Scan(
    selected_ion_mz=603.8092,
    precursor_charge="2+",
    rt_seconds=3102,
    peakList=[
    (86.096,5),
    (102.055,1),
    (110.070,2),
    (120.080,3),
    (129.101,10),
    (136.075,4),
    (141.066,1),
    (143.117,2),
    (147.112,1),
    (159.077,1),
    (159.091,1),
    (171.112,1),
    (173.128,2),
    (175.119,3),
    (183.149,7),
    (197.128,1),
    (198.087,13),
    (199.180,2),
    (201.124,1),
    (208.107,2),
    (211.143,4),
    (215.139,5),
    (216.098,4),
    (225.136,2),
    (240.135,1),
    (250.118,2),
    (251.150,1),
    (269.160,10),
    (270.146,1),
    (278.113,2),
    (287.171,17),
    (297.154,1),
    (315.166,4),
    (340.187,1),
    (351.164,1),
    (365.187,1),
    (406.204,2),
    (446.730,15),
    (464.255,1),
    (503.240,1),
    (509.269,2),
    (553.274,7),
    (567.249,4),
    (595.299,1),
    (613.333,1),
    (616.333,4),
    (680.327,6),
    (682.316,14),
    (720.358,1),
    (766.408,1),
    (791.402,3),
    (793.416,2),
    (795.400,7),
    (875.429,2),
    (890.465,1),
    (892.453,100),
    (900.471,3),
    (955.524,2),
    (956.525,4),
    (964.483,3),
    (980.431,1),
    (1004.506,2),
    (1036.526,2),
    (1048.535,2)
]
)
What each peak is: 175.119 -> y1; 406.204 -> y4; 553.274 -> y5; 682.316 -> y6; 795.400 -> y7; 892.453 -> y8; 446.730 -> y8(2+); 1048.535 -> y10; 159.077 -> b2; 216.098 -> b3; 315.166 -> b4; 875.429 -> y8-NH3; 141.066 -> b2-H2O; 198.087 -> b3-H2O; 297.154 -> b4-H2O; 287.171 -> a4; 595.299 -> p-NH3(2+); 183.149 -> int PI-CO; 197.128 -> int VP; 211.143 -> int PI; 340.187 -> int PIE; 86.096 -> L/I immonium; 102.055 -> E immonium; 120.080 -> F immonium
Interpretation: GTGVPIEFSGSR (0.99)
Modifications: none
Chemical formula: C52H83N15O18
Precursor error: -0.2 ppm
Backbone bonds with an ion: 8 of 11
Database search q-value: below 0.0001
Protein match: protein disulfide-isomerase (TGME49_238040, S8GGD3)
Residues: 1341-1352
Precursor neutral mass: 1205.604 Da
Order taken from the database: G1-T2, S9-S11

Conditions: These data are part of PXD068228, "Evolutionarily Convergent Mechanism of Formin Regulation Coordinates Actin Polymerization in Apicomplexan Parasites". The sample was taken from Toxoplasma gondii ME49. Recorded for this sample: strain: ME49; extract: in-gel tryptic digest. Protease used: trypsin. Measurements were performed with Orbitrap Eclipse as the instrument.